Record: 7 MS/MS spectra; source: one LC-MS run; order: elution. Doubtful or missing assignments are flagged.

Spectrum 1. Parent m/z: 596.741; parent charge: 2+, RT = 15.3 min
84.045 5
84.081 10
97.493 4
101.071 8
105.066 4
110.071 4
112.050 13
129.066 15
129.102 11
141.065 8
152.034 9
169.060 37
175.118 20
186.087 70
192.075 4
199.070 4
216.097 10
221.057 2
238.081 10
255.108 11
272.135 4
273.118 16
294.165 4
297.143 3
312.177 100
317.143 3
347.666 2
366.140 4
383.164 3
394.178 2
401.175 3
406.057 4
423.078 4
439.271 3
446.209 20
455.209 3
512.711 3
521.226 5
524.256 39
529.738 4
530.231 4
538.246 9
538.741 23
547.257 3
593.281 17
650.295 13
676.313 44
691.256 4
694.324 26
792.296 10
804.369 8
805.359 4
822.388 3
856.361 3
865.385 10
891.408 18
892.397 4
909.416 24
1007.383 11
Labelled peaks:
175.12: y1 +R
312.18: y2 +H
524.26: y4 +PD
691.26: y5 +S(+79.97)
792.30: y6 +T
1007.38: y8 +SQ
186.09: b2 +GQ
273.12: b3 +S
401.18: b4 +Q
294.17: y2-H2O
593.28: y5-H3PO4
297.14: y5-H3PO4++
694.32: y6-H3PO4
347.67: y6-H3PO4++
822.39: y7-H3PO4
909.42: y8-H3PO4
455.21: y8-H3PO4++
169.06: b2-NH3
255.11: b3-H2O
383.16: b4-H2O
216.10: internal QS
317.14: internal SQT
84.05: Q-NH3 immonium
101.07: Q immonium
110.07: H immonium
Peptide call: GQSQTS(+79.97)PDHR
Chance of being right: 99%
Calculated mass: 1191.4670 Da

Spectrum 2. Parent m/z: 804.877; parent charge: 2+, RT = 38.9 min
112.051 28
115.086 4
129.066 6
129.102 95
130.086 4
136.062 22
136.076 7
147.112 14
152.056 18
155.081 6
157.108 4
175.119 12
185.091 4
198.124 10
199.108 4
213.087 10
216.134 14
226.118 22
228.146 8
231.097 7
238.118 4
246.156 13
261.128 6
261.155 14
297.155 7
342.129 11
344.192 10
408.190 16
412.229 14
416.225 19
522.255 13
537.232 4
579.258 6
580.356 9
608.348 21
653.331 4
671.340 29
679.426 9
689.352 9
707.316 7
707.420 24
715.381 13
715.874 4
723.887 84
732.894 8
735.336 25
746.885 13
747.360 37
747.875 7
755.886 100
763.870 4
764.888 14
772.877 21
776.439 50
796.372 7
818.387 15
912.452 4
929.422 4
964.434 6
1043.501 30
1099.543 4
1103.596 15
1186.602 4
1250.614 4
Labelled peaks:
147.11: y1 +K
261.16: y2 +N
408.19: y3 +M(+15.99)
537.23: y4 +E
735.34: y6 +PT
228.15: b2 +RA
412.23: b4 +PS
608.35: b6 +PV
707.42: b7 +V
129.10: y1-H2O
130.09: y1-NH3
344.19: y3-CH4SO
1099.54: y10-H3PO4
776.44: b8-H3PO4
1250.61: b12-H3PO4
580.36: a6
679.43: a7
755.89: p-H3PO4++
772.88: p-CH4SO++
Peptide call: RAPSPVVS(+79.97)PTEM(+15.99)NK
Chance of being right: 99%
Calculated mass: 1607.7379 Da

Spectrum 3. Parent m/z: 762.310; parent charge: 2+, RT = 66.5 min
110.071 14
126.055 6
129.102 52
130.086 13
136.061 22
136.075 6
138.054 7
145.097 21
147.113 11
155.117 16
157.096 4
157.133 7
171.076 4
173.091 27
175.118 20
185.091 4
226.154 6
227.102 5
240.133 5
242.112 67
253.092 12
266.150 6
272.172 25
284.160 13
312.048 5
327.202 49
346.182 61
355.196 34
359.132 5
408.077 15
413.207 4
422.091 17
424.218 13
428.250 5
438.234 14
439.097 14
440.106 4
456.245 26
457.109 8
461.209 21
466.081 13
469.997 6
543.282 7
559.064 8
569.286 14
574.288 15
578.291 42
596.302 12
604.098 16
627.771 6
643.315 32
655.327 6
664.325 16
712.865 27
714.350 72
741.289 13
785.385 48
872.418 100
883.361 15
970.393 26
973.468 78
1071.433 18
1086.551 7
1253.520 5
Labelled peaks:
175.12: y1 +R
346.18: y3 +GN
461.21: y4 +D
574.29: y5 +I
741.29: y6 +S(+79.97)
883.36: y8 +AA
970.39: y9 +S
1071.43: y10 +T
173.09: b2 +TA
643.32: y6-H3PO4
714.35: y7-H3PO4
785.39: y8-H3PO4
872.42: y9-H3PO4
973.47: y10-H3PO4
1086.55: y11-H3PO4
242.11: b3-H3PO4
355.20: b4-H3PO4
456.25: b5-H3PO4
145.10: a2
Peptide call: TAS(+79.97)LTSAAS(+79.97)IDGNR
Chance of being right: 95%
Calculated mass: 1522.6066 Da

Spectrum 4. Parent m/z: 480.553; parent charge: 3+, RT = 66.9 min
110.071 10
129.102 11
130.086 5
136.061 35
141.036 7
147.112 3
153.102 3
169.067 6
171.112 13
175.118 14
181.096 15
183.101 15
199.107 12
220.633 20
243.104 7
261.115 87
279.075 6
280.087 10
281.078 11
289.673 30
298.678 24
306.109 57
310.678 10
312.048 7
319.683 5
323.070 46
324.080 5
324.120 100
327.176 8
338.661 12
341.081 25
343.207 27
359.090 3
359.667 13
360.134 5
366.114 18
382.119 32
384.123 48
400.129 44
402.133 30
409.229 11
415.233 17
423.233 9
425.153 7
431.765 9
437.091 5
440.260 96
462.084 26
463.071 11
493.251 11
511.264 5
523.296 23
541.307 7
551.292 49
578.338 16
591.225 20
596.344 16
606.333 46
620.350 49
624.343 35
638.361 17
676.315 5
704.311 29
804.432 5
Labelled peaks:
175.12: y1 +R
343.21: y3 +PA
440.26: y4 +P
220.63: y4++
359.67: y6++ +PT(+79.97)
425.15: b3 +SRT(+79.97)
423.23: y4-NH3
523.30: y5-H3PO4
620.35: y6-H3PO4
310.68: y6-H3PO4++
327.18: b3-H3PO4
511.26: b5-H3PO4
591.23: b5-H2O
624.34: b6-H3PO4
704.31: b6-H2O
Peptide call: SRT(+79.97)PSLPT(+79.97)PPAR
Chance of being right: 35%
Also possible: S(+79.97)RTPSLPT(+79.97)PPAR, 30%; S(+79.97)RTPS(+79.97)LPTPPAR, 15%; SRT(+79.97)PS(+79.97)LPTPPAR, 15%
The doubt is over which residue is modified.

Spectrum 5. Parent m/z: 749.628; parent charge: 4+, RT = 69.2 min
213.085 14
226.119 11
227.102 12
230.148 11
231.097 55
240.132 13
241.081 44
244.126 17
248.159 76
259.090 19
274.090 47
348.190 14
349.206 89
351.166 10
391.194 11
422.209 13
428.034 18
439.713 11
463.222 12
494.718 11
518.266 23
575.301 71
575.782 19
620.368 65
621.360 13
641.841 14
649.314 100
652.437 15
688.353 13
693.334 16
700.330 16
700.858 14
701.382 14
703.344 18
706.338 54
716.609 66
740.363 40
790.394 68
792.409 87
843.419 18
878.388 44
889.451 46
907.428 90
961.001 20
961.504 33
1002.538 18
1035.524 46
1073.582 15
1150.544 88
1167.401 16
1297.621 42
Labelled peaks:
248.16: y2 +TK
349.21: y3 +T
575.30: y5 +PE
790.39: y7 +SQ
889.45: y8 +V
1002.54: y9 +L
1073.58: y10 +A
961.00: y18++
259.09: b2 +EE
230.15: y2-H2O
241.08: b2-H2O
231.10: a2
961.50: y18++ 13C
Peptide call: EEESEKQSKPGEDLKHAALVSQPETTK
Chance of being right: 90%
Calculated mass: 2994.4782 Da

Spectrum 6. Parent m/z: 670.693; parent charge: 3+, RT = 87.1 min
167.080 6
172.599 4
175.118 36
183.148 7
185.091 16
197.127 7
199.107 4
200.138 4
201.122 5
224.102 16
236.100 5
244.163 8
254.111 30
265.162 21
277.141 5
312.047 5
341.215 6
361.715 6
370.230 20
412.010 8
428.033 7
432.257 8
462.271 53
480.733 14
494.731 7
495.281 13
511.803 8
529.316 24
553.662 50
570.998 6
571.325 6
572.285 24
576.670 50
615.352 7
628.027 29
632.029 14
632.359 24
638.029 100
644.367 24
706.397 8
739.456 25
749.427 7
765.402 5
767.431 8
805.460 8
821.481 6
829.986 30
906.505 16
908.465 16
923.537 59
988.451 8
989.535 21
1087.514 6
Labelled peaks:
175.12: y1 +R
529.32: y4 +PTR
265.16: y4++
739.46: y6 +PL
370.23: y6++
923.54: y8 +PS
462.27: y8++
511.80: y9++ +V
829.99: y15++
553.66: y15+++
185.09: b2 +SP
988.45: b9
494.73: b9++
1087.51: b10 +V
361.72: y6-NH3++
906.51: y8-NH3
821.48: y15-NH3++
167.08: b2-H2O
254.11: b3-H3PO4
989.54: b10-H3PO4
495.28: b10-H3PO4++
638.03: p-H3PO4+++
197.13: internal VP
199.11: internal PT
Peptide call: SPS(+79.97)PLRGNVVPSPLPTRR
Chance of being right: 75%
Also possible: S(+79.97)PSPLRGNVVPSPLPTRR, 10%
The doubt is over which residue is modified.

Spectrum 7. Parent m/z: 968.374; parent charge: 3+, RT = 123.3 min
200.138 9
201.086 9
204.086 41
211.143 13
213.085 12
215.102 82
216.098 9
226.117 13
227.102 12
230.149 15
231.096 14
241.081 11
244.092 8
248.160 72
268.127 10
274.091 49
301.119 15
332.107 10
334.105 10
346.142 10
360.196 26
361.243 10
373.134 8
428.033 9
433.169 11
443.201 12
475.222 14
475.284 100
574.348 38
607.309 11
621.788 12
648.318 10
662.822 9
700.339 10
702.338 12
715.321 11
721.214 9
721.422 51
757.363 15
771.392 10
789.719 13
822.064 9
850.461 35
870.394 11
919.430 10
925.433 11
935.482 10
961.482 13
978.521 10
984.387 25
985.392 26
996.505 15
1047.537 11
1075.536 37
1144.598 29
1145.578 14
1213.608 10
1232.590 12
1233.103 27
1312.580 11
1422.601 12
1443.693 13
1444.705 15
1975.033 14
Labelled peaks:
248.16: y2 +TK
361.24: y3 +I
475.28: y4 +N
574.35: y5 +V
721.42: y6 +F
850.46: y7 +E
978.52: y8 +Q
621.79: y10++ +PS(+79.97)
215.10: b2 +DV
346.14: b3 +M
433.17: b4 +S
230.15: y2-H2O
1047.54: y9-H3PO4
1144.60: y10-H3PO4
213.09: internal ET-H2O
216.10: internal TN
231.10: internal ET
244.09: internal NE
332.11: internal SDE
334.11: internal MSD
373.13: internal NEE
Peptide call: DVMSDETNNEETES(+79.97)PS(+79.97)QEFVNITK
Chance of being right: 55%
Also possible: DVMSDET(+79.97)NNEETESPS(+79.97)QEFVNITK, 15%; DVMSDETNNEET(+79.97)ESPS(+79.97)QEFVNITK, 10%; DVMS(+79.97)DETNNEETESPS(+79.97)QEFVNITK, 5%
The doubt is over which residue is modified.

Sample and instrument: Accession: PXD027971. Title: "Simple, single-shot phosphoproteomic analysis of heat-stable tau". Species in the dataset: Macaca mulatta and Rattus norvegicus. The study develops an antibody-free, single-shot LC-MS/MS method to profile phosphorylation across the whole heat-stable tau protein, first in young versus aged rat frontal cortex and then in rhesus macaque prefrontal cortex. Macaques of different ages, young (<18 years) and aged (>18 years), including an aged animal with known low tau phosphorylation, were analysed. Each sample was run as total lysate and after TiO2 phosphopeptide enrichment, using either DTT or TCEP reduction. The sample: material: dorsolateral prefrontal cortex; time: 7 years of age; age group: young; extract: heat-stable fraction, TiO2 phosphopeptide enrichment. Proteins were cut into peptides with trypsin. Measurements were performed with Q Exactive as the instrument.